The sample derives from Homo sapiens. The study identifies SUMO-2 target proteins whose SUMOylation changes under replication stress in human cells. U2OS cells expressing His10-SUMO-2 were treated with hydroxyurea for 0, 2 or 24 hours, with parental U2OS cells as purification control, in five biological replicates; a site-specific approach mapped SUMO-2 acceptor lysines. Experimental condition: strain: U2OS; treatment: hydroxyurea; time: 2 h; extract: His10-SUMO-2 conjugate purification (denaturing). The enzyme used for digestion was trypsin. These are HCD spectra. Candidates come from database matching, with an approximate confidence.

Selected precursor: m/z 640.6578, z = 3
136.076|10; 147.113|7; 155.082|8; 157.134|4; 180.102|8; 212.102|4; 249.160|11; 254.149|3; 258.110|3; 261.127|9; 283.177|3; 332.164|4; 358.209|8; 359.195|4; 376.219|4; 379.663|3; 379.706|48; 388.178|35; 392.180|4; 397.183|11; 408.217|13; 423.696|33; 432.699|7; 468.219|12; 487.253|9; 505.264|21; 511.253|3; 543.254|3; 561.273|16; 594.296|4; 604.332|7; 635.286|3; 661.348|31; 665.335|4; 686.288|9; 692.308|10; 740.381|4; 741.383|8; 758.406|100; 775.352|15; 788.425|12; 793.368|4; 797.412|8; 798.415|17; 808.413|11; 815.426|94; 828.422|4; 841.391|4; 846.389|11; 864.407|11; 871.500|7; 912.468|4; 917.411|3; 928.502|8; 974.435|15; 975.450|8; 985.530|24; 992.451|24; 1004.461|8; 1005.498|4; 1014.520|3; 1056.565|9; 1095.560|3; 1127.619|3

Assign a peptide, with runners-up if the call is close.
LM(ox)ATQMTAAGLGPGVEQTK
How sure: 99%

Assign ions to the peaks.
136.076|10 ?; 147.113|7 y1+; 155.082|8 int(GP); 157.134|4 ?; 180.102|8 y3-NH3++; 212.102|4 int(GPG); 249.160|11 ?; 254.149|3 int(PGV); 258.110|3 int(EQ); 261.127|9 b2+; 283.177|3 ?; 332.164|4 b3+; 358.209|8 y3-H2O+; 359.195|4 y3-NH3+; 376.219|4 y3+; 379.663|3 ?; 379.706|48 y7++; 388.178|35 ?; 392.180|4 ?; 397.183|11 ?; 408.217|13 y8++; 423.696|33 ?; 432.699|7 ?; 468.219|12 ?; 487.253|9 y4-H2O+; 505.264|21 y4+; 511.253|3 int(PGVEQ); 543.254|3 b5-H2O+; 561.273|16 b5+; 594.296|4 ?; 604.332|7 y5+; 635.286|3 ?; 661.348|31 y6+; 665.335|4 ?; 686.288|9 ?; 692.308|10 b6+; 740.381|4 y7-H2O+; 741.383|8 y7-NH3+; 758.406|100 y7+; 775.352|15 b7-H2O+; 788.425|12 ?; 793.368|4 b7+; 797.412|8 y8-H2O+; 798.415|17 y8-NH3+; 808.413|11 ?; 815.426|94 y8+; 828.422|4 ?; 841.391|4 ?; 846.389|11 b8-H2O+; 864.407|11 b8+; 871.500|7 ?; 912.468|4 ?; 917.411|3 b9-H2O+; 928.502|8 y9+; 974.435|15 b10-H2O+; 975.450|8 ?; 985.530|24 y10+; 992.451|24 b10+; 1004.461|8 ?; 1005.498|4 ?; 1014.520|3 ?; 1056.565|9 y11+; 1095.560|3 ?; 1127.619|3 y12+

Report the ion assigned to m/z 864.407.
m/z: 864.407 | Ion: b8+ | Description: the first 8 residues (LMATQMTA), charge 1+